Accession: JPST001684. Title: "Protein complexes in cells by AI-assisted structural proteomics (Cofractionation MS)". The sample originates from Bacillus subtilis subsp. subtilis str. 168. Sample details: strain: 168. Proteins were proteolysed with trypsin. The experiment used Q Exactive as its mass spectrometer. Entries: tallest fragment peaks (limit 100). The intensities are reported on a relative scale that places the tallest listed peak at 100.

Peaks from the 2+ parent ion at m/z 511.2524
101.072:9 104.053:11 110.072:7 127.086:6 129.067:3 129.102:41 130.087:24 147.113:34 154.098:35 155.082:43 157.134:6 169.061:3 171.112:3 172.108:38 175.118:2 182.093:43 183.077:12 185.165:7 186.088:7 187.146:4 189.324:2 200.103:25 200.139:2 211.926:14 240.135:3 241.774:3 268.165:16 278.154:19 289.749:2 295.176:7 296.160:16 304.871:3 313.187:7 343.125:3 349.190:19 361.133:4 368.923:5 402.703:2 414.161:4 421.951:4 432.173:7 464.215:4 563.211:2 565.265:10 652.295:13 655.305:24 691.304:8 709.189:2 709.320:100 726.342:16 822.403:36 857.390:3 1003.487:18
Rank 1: QAIGSTDAMK
How sure: 0.99
Chemical formula: C41H72N12O16S; Monoisotopic mass: 1020.4910 Da; Error: -0.7 ppm; Share of listed intensity explained: 71%; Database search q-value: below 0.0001; Protein match: Trigger factor (tig, P80698); Residues: 399-408; Protein's organism: Bacillus subtilis; Precursor neutral mass: 1020.490 Da; Order taken from the database: Q1-A2
Explained peaks: 147.113: y1, 278.154: y2, 349.190: y3, 464.215: y4, 565.265: y5, 652.295: y6, 709.320: y7, 822.403: y8, 200.103: b2, 313.187: b3, 129.102: y1-H2O, 130.087: y1-NH3, 691.304: y7-H2O, 402.703: y8-H2O^2, 182.093: b2-H2O, 183.077: b2-NH3, 295.176: b3-H2O, 296.160: b3-NH3, 655.305: b7-H2O, 726.342: b8-H2O, 857.390: b9-H2O, 101.072: a1, 172.108: a2, 171.112: int(IG), 361.133: int(GSTD), 104.053: imm. M